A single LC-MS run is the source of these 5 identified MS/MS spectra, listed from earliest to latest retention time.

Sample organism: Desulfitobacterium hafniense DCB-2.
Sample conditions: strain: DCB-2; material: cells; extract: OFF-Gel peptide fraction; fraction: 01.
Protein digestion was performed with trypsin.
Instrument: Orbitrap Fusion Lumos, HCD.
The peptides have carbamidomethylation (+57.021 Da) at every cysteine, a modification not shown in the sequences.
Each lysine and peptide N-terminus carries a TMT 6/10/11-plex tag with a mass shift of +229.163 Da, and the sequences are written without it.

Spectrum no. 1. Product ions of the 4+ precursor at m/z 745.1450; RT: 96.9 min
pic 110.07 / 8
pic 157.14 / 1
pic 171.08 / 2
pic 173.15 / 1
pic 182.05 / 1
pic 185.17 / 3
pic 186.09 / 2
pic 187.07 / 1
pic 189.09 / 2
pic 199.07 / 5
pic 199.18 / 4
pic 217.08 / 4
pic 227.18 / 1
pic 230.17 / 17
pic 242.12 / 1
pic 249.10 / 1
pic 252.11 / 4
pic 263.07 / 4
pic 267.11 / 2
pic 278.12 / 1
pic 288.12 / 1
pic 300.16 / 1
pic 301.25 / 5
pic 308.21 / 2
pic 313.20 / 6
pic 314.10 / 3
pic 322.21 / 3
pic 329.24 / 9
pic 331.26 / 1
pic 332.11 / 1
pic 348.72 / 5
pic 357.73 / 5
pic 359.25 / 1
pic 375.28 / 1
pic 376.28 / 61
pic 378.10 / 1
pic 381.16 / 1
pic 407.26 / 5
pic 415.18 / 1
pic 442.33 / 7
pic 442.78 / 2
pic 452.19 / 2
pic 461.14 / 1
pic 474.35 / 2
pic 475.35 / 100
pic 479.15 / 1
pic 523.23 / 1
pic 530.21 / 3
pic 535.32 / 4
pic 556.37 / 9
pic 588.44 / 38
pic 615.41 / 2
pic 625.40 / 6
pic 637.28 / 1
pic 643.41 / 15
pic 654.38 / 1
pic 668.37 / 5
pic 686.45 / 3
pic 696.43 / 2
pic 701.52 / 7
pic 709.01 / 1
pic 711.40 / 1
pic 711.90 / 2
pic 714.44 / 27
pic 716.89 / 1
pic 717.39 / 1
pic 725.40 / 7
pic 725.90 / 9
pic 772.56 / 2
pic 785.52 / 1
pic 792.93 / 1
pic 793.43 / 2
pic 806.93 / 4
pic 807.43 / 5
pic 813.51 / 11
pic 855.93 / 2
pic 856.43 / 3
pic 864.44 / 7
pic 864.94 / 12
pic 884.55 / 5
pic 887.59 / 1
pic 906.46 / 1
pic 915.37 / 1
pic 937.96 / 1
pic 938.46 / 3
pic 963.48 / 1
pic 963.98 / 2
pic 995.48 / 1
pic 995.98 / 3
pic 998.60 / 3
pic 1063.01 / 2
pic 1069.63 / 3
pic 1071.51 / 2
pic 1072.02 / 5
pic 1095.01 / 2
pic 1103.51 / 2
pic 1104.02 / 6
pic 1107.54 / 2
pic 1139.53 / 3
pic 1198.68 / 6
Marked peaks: {"376.28": "y1 +K", "475.35": "y2 +V", "588.44": "y3 +I", "701.52": "y4 +L", "772.56": "y5 +A", "887.59": "y6 +D", "329.24": "b1 +V", "442.33": "b2 +L", "556.37": "b3 +N", "643.41": "b4 +S", "714.44": "b5 +A", "813.51": "b6 +V", "884.55": "b7 +A", "998.60": "b8 +N", "1069.63": "b9 +A", "1198.68": "b10 +E", "668.37": "b11(2+) +H", "725.40": "b12(2+) +N", "806.93": "b13(2+) +Y", "864.44": "b14(2+) +D", "937.96": "b15(2+) +M(+15.99)", "995.48": "b16(2+) +D", "1103.51": "b18(2+) +TD", "359.25": "y1-17", "625.40": "b4-18", "696.43": "b5-18", "716.89": "b12-17(2+)", "855.93": "b14-17(2+)", "1095.01": "b18-17(2+)", "301.25": "a1", "615.41": "a4", "686.45": "a5", "785.52": "a6", "186.09": "int AN", "187.07": "int DA", "189.09": "int DT-28", "199.07": "int DT-18", "199.18": "int LI-28", "217.08": "int DT", "227.18": "int LI", "249.10": "int EH-18", "252.11": "int HN", "263.07": "int DM(+15.99)", "267.11": "int EH", "278.12": "int NY", "288.12": "int TDA", "300.16": "int DAL", "314.10": "int DTD-18", "332.11": "int DTD", "378.10": "int DM(+15.99)D", "381.16": "int EHN", "415.18": "int HNY", "452.19": "int NAEH", "479.15": "int DM(+15.99)DT", "530.21": "int HNYD", "110.07": "H immonium", "230.17": "tag ion", "717.39": "b12-17(2+) isotope", "725.90": "b12(2+) isotope", "807.43": "b13(2+) isotope", "856.43": "b14-17(2+) isotope", "864.94": "b14(2+) isotope", "938.46": "b15(2+) isotope", "995.98": "b16(2+) isotope"}
Top candidate: VLNSAVANAEHNYDM(+15.99)DTDALIVK (99%)

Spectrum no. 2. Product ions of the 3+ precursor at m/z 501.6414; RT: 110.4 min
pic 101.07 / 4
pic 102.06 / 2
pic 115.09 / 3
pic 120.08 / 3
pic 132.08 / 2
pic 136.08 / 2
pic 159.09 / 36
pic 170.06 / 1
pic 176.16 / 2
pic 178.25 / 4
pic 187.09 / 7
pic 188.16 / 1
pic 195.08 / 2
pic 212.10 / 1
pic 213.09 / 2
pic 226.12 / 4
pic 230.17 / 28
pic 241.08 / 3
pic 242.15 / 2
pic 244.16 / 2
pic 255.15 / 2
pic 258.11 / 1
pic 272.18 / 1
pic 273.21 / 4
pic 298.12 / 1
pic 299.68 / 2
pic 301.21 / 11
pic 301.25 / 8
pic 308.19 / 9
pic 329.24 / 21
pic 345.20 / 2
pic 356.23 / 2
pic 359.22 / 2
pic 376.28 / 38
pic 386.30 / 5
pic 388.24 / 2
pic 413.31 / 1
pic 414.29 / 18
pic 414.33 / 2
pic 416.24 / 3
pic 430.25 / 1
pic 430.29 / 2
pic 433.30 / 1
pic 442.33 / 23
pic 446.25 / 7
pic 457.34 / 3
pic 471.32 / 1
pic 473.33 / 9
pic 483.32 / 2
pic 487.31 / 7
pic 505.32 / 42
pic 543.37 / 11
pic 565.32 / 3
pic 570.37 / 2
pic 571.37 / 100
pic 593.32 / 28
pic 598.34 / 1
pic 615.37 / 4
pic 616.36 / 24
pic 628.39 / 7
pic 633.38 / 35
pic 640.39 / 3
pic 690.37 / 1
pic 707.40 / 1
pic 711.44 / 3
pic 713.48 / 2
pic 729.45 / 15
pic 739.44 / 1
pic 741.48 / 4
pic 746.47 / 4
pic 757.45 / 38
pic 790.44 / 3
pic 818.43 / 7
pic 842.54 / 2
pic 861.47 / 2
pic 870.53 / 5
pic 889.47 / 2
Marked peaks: {"376.28": "y1 +K", "505.32": "y2 +E", "633.38": "y3 +Q", "746.47": "y4 +L", "329.24": "b1 +V", "442.33": "b2 +L", "571.37": "b3 +E", "757.45": "b4 +W", "870.53": "b5 +L", "487.31": "y2-18", "244.16": "y2-18(2+)", "615.37": "y3-18", "616.36": "y3-17", "308.19": "y3-18(2+)", "739.44": "b4-18", "301.25": "a1", "414.33": "a2", "543.37": "a3", "729.45": "a4", "842.54": "a5", "242.15": "int LQ", "258.11": "int QE", "101.07": "Q immonium", "102.06": "E immonium", "159.09": "W immonium", "230.17": "tag ion"}
Top candidate: VLEWLQEK (99%)

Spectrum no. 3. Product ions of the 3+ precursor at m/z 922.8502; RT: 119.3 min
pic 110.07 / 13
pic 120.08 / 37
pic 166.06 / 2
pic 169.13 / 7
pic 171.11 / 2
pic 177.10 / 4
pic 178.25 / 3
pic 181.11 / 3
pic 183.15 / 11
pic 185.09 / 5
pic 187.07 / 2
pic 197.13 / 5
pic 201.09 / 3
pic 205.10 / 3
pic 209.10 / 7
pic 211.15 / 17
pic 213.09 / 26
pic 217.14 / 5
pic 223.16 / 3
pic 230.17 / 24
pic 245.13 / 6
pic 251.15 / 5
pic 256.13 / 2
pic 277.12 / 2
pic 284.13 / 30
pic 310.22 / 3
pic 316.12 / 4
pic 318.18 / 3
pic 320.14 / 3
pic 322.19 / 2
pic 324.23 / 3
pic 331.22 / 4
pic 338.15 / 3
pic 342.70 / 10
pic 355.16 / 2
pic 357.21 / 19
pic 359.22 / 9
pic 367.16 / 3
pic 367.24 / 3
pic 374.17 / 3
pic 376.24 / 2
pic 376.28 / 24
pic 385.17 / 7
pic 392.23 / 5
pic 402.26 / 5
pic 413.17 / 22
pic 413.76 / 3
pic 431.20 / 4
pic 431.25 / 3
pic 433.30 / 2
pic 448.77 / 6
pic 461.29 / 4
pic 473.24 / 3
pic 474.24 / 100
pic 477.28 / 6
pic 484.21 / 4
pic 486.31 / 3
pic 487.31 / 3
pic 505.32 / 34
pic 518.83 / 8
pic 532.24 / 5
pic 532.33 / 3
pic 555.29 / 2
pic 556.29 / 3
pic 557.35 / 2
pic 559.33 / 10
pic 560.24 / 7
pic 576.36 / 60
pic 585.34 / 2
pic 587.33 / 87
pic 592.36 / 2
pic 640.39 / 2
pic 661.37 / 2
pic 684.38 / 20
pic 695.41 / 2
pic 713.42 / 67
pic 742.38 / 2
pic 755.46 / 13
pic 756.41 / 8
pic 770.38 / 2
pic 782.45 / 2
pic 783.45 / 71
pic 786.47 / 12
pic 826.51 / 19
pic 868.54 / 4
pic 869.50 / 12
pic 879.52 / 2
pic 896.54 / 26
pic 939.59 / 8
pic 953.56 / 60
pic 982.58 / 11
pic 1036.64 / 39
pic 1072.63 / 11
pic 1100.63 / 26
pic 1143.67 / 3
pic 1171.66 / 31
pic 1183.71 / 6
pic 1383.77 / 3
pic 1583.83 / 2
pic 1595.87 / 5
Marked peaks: {"376.28": "y1 +K", "505.32": "y2 +E", "576.36": "y3 +A", "713.42": "y4 +H", "357.21": "y4(2+)", "826.51": "y5 +I", "413.76": "y5(2+)", "939.59": "y6 +L", "1036.64": "y7 +P", "518.83": "y7(2+)", "1183.71": "y8 +F", "592.36": "y8(2+)", "1595.87": "y12", "359.22": "b1 +E", "474.24": "b2 +D", "587.33": "b3 +I", "684.38": "b4 +P", "783.45": "b5 +V", "896.54": "b6 +L", "953.56": "b7 +G", "1100.63": "b8 +F", "1171.66": "b9 +A", "1583.83": "b13", "487.31": "y2-18", "695.41": "y4-18", "461.29": "y6-18(2+)", "331.22": "a1", "559.33": "a3", "755.46": "a5", "868.54": "a6", "1072.63": "a8", "1143.67": "a9", "1383.77": "p(2+)", "169.13": "int PV-28", "171.11": "int LG", "177.10": "int GF-28", "181.11": "int HA-28", "183.15": "int IP-28", "185.09": "int PD-28", "187.07": "int DA", "197.13": "int PV", "201.09": "int AE", "205.10": "int GF", "209.10": "int HA", "211.15": "int IP", "213.09": "int PD", "217.14": "int FP-28", "223.16": "int IH-28", "245.13": "int FP", "251.15": "int IH", "277.12": "int EF", "284.13": "int APD", "310.22": "int IPV", "316.12": "int DAE", "318.18": "int LGF", "320.14": "int HAE-18", "322.19": "int IHA", "324.23": "int PLI", "338.15": "int HAE", "355.16": "int APDA", "367.24": "int PVLG", "374.17": "int EFP", "413.17": "int PDAE", "431.20": "int FAPD", "532.33": "int PLIHA", "560.24": "int PDAEF", "585.34": "int PVLGFA", "661.37": "int PLIHAE", "110.07": "H immonium", "120.08": "F immonium", "230.17": "tag ion"}
Top candidate: EDIPVLGFAPDAEFPLIHAEK (99%)

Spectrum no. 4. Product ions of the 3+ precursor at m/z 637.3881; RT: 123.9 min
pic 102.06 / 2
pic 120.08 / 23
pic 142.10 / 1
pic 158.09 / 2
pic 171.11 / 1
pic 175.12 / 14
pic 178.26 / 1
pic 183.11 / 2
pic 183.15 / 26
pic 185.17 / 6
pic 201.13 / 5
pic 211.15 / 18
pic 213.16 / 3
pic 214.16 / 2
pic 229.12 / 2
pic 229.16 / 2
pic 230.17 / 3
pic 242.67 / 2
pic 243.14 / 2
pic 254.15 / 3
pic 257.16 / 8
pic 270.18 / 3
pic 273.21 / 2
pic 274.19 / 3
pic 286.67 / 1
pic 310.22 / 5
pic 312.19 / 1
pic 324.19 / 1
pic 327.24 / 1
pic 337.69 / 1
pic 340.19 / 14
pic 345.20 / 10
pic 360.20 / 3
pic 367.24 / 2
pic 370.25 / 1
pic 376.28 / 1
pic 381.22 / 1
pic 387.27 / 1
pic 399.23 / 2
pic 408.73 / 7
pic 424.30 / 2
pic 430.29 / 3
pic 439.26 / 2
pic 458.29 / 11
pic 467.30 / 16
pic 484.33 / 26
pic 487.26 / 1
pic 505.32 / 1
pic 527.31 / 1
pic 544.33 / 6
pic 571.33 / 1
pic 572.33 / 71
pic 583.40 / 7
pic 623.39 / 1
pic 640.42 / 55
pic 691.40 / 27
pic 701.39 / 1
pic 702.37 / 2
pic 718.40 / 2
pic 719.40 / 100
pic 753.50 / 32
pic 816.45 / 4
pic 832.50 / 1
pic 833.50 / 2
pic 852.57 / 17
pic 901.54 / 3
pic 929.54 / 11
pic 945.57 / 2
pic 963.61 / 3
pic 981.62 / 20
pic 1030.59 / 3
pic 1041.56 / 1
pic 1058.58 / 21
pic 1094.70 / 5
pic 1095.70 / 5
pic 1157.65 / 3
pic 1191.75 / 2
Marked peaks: {"175.12": "y1 +R", "274.19": "y2 +V", "387.27": "y3 +I", "484.33": "y4 +P", "242.67": "y4(2+)", "583.40": "y5 +V", "640.42": "y6 +G", "753.50": "y7 +I", "852.57": "y8 +V", "981.62": "y9 +E", "1094.70": "y10 +I", "1191.75": "y11 +P", "345.20": "b1 +D", "458.29": "b2 +L", "572.33": "b3 +N", "719.40": "b4 +F", "816.45": "b5 +P", "929.54": "b6 +I", "1058.58": "b7 +E", "1157.65": "b8 +V", "158.09": "y1-17", "257.16": "y2-17", "370.25": "y3-17", "467.30": "y4-17", "623.39": "y6-17", "963.61": "y9-18", "701.39": "b4-18", "702.37": "b4-17", "1041.56": "b7-17", "430.29": "a2", "544.33": "a3", "691.40": "a4", "901.54": "a6", "1030.59": "a7", "171.11": "int IG", "183.15": "int PI-28", "185.17": "int VI-28", "201.13": "int EV-28", "211.15": "int PI", "213.16": "int VI", "229.12": "int EV", "243.14": "int IE", "254.15": "int GVP", "270.18": "int VIG", "310.22": "int VPI", "340.19": "int PIE", "367.24": "int IGVP", "399.23": "int EVIG", "439.26": "int PIEV", "487.26": "int FPIE", "102.06": "E immonium", "120.08": "F immonium", "230.17": "tag ion", "1095.70": "y10 isotope"}
Top candidate: DLNFPIEVIGVPIVR (99%)

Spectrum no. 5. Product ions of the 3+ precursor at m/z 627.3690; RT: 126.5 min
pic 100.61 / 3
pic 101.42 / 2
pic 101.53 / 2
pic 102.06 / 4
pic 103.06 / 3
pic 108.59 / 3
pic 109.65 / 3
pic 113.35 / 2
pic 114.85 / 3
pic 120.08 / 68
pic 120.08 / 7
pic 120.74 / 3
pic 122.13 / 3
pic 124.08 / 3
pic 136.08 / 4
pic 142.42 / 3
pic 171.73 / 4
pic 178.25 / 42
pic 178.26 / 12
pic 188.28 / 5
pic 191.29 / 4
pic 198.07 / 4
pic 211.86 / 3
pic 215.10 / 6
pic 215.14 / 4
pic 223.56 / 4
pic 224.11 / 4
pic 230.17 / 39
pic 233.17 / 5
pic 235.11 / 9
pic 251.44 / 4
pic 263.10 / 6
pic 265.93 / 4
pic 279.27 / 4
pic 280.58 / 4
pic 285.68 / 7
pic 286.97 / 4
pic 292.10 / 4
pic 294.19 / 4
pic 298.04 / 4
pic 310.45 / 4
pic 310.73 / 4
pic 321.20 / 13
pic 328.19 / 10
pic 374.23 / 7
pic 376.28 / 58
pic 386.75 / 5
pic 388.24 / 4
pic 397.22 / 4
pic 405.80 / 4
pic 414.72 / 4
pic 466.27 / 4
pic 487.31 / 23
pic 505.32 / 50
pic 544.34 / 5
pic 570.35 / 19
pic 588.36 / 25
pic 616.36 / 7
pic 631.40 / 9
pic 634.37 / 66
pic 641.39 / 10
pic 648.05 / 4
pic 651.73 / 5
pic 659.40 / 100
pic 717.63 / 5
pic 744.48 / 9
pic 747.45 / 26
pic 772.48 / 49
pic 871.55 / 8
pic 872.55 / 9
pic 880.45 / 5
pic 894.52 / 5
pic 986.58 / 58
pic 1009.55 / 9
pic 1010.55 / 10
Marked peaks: {"376.28": "y1 +K", "505.32": "y2 +E", "634.37": "y3 +E", "747.45": "y4 +L", "894.52": "y5 +F", "1009.55": "y6 +D", "374.23": "b2 +GS", "487.31": "b3 +L", "588.36": "b4 +T", "659.40": "b5 +A", "772.48": "b6 +L", "871.55": "b7 +V", "986.58": "b8 +D", "616.36": "y3-18", "570.35": "b4-18", "641.39": "b5-18", "631.40": "a5", "744.48": "a6", "215.10": "int VD", "215.14": "int LT", "235.11": "int DF-28", "263.10": "int DF", "328.19": "int LVD", "102.06": "E immonium", "120.08": "F immonium", "230.17": "tag ion", "872.55": "b7 isotope", "1010.55": "y6 isotope"}
Top candidate: GSLTALVDFLEEK (99%)